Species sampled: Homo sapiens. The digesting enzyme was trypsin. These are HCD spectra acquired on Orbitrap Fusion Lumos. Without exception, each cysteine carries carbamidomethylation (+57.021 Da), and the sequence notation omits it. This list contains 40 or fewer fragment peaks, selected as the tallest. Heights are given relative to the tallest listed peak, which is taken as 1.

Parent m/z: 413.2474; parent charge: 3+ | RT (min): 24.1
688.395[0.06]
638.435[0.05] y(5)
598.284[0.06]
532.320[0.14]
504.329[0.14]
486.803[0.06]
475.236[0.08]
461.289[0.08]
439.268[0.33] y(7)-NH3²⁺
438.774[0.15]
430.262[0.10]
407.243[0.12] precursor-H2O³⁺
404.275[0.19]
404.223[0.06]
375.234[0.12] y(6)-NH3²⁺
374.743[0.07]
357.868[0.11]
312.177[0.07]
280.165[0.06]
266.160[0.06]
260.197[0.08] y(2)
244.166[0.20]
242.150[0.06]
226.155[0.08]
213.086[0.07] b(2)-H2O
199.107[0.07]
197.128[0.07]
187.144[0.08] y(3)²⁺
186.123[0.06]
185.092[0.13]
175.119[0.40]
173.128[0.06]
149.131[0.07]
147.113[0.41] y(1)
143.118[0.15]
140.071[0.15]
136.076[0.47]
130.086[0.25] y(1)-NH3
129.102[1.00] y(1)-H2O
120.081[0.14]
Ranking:
1) ETLQQHKLLK (very high, 99%)
PTMs: none | Molecular formula: C55H96N16O16 | Explained intensity: 41% | Backbone bonds with an ion: 4 of 9 | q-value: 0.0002 | Residues the ladder does not order: E1-Q5, H6-K7